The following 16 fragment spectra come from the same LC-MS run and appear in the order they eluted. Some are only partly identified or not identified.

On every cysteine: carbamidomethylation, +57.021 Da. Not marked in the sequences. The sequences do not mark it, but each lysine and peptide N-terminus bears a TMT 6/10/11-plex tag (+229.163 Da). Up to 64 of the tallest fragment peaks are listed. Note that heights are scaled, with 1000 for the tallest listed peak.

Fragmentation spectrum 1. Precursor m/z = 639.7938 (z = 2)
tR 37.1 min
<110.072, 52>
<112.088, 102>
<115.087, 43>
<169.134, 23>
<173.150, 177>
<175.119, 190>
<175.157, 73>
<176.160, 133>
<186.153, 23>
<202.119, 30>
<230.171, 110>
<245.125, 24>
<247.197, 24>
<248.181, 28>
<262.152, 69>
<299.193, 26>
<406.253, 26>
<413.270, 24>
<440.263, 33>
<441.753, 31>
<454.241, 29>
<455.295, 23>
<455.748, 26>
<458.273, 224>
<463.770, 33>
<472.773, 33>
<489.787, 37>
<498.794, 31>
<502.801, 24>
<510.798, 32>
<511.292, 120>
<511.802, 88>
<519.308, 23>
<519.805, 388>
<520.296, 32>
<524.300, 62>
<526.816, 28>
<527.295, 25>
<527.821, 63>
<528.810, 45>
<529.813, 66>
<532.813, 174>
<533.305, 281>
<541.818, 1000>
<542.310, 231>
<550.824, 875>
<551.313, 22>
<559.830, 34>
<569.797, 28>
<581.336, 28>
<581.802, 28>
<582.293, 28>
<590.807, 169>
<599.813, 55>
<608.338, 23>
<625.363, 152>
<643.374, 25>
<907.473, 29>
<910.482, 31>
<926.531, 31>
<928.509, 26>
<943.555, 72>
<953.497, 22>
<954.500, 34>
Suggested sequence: S[+79.9663]RTS[+79.9663]PVSR, likely
Assignments: {"y1": 175.119, "y2": 262.152, "y4": 458.273, "y2-NH3": 245.125, "y4-H2O": 440.263, "y5-H3PO4": 527.295, "b2-H3PO4": 455.295, "parent-H3PO4++": 590.807, "imm. R-NH3": 112.088, "intact tag": 230.171}

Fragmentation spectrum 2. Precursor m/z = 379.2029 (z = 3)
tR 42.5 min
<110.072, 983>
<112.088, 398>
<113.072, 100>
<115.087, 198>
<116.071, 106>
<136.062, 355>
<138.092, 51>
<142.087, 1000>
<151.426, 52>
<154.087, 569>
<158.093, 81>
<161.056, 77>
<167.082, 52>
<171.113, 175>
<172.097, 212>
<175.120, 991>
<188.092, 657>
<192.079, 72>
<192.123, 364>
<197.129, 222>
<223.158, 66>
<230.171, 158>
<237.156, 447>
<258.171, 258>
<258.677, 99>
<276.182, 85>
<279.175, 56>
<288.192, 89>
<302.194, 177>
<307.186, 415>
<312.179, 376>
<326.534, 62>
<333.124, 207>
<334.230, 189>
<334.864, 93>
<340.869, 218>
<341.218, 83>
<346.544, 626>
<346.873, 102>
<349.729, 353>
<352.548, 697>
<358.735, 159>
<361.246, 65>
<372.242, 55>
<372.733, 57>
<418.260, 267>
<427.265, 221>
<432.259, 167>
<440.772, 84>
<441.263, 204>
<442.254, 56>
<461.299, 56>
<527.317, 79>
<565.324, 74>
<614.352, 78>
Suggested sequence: no peptide assigned

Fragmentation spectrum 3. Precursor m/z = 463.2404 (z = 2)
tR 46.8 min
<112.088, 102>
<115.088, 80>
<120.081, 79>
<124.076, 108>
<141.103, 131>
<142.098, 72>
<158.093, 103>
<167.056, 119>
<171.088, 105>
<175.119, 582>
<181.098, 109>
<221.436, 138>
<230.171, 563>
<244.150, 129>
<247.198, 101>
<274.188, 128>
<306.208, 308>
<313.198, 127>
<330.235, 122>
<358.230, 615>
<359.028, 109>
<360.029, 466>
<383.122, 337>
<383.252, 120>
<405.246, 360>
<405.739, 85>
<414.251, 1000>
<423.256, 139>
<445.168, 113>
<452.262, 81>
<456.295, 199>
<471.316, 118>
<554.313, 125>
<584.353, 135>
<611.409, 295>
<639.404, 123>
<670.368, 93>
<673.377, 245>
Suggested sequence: no reliable match

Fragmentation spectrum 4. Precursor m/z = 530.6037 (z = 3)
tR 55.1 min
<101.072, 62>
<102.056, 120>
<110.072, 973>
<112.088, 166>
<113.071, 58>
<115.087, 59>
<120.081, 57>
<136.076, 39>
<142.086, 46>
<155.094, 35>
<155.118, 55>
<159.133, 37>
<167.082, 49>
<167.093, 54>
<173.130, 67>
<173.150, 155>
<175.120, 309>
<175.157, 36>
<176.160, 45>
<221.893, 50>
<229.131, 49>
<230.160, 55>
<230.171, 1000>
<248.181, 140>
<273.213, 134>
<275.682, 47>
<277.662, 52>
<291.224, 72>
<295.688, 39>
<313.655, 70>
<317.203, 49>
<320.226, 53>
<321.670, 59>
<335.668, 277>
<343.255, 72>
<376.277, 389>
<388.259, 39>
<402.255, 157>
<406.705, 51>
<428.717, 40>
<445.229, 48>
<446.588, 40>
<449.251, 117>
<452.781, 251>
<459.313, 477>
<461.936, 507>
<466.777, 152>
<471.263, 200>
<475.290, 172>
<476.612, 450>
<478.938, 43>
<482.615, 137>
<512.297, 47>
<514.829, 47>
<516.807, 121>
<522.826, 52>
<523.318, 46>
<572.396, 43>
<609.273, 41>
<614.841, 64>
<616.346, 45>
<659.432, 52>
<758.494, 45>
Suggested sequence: no peptide assigned

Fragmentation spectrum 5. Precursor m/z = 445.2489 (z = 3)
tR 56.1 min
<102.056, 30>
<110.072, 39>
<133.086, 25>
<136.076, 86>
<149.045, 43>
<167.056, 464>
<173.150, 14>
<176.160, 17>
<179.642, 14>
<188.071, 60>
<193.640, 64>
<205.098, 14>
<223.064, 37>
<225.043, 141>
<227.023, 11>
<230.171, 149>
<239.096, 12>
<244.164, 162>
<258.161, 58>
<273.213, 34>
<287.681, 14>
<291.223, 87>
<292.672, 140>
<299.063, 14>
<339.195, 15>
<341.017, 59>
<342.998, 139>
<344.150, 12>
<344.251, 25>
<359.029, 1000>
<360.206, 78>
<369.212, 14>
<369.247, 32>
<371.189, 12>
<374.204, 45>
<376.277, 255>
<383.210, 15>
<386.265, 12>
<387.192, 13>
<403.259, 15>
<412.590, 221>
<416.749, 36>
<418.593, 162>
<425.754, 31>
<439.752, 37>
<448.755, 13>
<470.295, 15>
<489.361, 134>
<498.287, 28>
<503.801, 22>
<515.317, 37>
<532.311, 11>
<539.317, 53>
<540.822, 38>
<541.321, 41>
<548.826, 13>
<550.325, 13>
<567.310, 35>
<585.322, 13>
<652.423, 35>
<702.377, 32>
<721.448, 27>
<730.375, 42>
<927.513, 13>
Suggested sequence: no confident match

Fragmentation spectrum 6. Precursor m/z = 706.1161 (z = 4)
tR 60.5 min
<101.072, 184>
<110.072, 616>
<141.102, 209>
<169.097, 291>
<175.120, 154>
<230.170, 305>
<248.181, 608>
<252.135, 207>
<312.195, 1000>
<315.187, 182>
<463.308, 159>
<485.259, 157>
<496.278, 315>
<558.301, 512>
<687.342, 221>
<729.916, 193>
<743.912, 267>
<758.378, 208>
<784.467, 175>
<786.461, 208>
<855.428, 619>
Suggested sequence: unknown

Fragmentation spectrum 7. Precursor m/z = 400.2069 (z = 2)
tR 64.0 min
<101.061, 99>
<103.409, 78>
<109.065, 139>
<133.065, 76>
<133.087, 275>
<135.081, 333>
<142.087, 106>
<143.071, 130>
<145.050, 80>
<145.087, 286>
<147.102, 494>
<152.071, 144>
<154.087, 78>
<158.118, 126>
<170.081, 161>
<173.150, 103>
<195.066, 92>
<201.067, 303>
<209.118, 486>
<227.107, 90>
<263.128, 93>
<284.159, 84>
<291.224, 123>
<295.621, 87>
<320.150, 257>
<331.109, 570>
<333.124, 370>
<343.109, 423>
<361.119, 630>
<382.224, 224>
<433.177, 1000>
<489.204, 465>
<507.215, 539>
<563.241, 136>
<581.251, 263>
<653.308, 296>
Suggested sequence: no reliable match

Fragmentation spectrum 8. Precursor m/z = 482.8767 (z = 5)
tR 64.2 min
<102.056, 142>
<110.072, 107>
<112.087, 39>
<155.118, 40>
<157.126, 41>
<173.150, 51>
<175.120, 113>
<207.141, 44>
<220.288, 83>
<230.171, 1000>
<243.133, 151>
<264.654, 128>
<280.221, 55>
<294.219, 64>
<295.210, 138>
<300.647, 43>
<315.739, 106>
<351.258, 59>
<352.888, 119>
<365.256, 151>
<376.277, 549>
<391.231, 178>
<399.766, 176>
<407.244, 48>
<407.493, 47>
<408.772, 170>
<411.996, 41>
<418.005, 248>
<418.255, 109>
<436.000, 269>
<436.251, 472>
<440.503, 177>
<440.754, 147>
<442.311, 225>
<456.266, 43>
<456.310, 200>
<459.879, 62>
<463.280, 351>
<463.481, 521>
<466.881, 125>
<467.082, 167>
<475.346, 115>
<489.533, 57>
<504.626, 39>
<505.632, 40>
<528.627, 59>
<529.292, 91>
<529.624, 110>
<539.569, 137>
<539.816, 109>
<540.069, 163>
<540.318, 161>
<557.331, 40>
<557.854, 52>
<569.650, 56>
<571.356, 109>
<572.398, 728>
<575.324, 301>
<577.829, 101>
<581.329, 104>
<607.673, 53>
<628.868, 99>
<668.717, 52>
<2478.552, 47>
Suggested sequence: none found

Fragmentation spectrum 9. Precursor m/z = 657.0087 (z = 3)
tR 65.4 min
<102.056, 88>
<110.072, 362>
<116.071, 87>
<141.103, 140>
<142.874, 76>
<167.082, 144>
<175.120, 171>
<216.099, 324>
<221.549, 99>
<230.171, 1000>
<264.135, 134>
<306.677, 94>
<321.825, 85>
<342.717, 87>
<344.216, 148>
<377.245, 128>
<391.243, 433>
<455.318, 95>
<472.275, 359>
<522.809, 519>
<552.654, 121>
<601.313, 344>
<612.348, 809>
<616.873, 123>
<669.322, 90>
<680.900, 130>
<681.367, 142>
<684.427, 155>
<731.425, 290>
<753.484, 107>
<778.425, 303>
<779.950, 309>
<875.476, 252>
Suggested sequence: no confident match

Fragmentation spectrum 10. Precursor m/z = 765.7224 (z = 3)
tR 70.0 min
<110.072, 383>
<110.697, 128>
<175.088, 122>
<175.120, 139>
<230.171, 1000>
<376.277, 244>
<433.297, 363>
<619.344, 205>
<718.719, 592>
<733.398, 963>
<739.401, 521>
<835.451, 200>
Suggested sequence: unassigned

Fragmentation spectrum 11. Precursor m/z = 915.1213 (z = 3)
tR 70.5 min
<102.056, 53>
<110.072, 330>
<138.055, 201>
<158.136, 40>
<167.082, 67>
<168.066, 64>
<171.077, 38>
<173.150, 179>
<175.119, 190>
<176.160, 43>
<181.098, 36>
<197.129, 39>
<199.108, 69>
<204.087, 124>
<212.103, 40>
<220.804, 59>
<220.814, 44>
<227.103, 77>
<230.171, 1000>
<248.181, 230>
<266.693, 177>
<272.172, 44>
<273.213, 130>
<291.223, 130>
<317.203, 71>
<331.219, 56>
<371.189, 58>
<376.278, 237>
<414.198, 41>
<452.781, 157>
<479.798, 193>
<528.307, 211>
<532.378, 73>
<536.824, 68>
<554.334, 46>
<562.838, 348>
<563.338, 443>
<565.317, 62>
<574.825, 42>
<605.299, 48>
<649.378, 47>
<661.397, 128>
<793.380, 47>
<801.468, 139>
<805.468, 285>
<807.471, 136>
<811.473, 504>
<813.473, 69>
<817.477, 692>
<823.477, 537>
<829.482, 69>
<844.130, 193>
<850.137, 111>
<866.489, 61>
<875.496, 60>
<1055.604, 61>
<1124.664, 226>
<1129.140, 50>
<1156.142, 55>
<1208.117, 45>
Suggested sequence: unknown

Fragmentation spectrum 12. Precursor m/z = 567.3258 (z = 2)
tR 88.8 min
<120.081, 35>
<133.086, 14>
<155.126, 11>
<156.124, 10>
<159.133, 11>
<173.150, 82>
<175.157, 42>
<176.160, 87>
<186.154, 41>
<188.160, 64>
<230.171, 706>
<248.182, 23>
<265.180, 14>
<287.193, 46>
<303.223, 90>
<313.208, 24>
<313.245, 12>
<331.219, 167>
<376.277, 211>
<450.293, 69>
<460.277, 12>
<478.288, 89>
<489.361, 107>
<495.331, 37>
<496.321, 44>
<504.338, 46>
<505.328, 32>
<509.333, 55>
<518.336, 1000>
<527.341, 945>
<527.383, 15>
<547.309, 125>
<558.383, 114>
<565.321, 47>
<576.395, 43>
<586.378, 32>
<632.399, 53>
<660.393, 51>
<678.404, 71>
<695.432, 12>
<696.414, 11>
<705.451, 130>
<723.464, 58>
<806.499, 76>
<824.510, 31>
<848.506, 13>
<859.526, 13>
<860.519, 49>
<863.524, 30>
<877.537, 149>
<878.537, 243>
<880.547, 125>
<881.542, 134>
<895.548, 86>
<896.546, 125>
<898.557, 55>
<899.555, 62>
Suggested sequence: no peptide assigned

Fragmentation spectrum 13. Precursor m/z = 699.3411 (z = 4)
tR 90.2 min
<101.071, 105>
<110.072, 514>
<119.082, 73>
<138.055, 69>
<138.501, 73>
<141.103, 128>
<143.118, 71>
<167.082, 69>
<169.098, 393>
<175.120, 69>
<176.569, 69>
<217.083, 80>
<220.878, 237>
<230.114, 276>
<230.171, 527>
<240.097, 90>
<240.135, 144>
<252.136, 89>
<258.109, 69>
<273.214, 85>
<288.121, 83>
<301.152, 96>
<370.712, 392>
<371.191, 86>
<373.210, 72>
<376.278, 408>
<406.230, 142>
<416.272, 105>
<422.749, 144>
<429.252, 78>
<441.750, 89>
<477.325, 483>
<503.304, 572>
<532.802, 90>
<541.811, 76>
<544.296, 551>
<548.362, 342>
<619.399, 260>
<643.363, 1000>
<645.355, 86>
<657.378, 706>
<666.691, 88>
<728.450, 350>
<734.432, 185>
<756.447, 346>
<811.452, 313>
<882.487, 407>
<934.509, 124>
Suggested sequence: unidentified

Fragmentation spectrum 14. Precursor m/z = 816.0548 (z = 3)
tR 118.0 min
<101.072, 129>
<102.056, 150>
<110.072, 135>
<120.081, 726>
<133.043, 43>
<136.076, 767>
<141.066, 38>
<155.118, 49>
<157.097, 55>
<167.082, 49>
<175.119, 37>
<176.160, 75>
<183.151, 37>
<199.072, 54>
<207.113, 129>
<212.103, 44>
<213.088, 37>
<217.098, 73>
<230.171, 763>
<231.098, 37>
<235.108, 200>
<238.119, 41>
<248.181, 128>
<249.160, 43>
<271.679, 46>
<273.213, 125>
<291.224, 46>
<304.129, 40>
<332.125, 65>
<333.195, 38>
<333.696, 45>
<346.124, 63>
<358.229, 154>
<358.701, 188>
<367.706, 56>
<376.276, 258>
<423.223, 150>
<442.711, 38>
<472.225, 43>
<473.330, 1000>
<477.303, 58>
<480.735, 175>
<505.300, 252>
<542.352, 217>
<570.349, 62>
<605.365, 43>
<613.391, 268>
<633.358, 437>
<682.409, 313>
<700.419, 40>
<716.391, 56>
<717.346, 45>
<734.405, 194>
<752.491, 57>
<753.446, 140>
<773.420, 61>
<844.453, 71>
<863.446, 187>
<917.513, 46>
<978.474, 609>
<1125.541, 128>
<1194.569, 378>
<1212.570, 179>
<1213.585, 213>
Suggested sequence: not identified

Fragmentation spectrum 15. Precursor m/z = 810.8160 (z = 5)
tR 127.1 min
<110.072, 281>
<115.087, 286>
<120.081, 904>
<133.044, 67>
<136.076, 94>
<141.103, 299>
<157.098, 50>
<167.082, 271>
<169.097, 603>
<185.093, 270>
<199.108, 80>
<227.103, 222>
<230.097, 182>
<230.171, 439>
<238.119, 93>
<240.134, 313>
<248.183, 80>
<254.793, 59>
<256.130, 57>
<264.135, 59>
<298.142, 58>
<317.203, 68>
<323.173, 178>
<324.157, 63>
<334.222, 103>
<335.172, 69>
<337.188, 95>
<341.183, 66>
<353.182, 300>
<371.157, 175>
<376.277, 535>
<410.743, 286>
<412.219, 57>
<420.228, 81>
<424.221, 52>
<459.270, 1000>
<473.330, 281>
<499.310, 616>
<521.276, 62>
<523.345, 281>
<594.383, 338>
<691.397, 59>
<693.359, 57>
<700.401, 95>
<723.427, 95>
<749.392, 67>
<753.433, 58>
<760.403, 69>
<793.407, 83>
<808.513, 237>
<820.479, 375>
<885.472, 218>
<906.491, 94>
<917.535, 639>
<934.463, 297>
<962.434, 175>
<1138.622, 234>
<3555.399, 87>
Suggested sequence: none found

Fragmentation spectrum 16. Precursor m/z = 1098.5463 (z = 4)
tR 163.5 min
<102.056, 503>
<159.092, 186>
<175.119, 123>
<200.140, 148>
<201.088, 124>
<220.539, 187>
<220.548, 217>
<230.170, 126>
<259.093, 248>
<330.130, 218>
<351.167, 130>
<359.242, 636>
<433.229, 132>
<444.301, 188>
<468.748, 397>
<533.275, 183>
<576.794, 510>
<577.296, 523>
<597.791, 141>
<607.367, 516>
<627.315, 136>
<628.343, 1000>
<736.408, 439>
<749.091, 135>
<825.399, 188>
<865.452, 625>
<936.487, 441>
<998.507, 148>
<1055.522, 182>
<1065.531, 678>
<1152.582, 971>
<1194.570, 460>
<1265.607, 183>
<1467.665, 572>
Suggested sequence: LDLT[+79.9663]LAELQEMAS[+79.9663]RQQQQIEAQQQM[+15.9949]LATKEQR, long shot; else LDLT[+79.9663]LAELQEM[+15.9949]ASRQQQQIEAQQQMLAT[+79.9663]KEQR, long shot; else LDLT[+79.9663]LAELQEM[+15.9949]AS[+79.9663]RQQQQIEAQQQMLATKEQR, long shot
Positional isomers that this scan does not fully resolve.
Assignments, assuming the first: {"y1": 175.119, "b5": 865.452, "b6": 936.487, "b7": 1065.531, "imm. E": 102.056, "intact tag": 230.170}

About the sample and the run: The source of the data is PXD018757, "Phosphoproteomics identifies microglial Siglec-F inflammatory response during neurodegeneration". Origin (species): Mus musculus. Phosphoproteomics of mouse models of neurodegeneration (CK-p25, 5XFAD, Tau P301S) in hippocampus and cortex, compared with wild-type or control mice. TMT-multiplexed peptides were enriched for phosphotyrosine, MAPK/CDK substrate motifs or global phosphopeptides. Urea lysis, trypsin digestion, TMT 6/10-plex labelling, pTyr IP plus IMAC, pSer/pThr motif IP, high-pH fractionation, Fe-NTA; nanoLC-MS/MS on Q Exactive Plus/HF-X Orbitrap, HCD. Protein digestion was performed with trypsin. Fragmented using HCD.